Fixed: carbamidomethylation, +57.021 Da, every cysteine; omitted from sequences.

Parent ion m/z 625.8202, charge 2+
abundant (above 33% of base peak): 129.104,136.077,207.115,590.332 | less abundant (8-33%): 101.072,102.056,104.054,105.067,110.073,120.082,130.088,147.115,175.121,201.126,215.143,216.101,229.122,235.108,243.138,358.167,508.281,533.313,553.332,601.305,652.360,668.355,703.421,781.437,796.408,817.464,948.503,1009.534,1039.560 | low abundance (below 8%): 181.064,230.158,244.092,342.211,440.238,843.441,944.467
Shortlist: {"GSGTMNLGGSLTR": "secure"}
Modifications: none; Formula: C49H87N17O19S; Monoisotopic mass: 1249.6085 Da; Share of listed intensity explained: 22%; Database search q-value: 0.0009; Protein: F-actin-capping protein subunit beta (CAPZB, P47756); Protein's organism: Homo sapiens; Neutral mass: 1249.626 Da; Specificity: one end was not made by the enzyme
Peak labels:
104.054 Imm-M
175.121 y1
533.313 y5
590.332 y6
703.421 y7
817.464 y8
948.503 y9

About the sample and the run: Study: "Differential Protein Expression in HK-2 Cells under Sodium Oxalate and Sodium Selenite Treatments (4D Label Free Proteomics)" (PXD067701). This sample is of Homo sapiens origin. Conditions of this sample: strain: HK-2; material: cells. The peptides come from proteins digested with trypsin. Acquired on Q Exactive with HCD.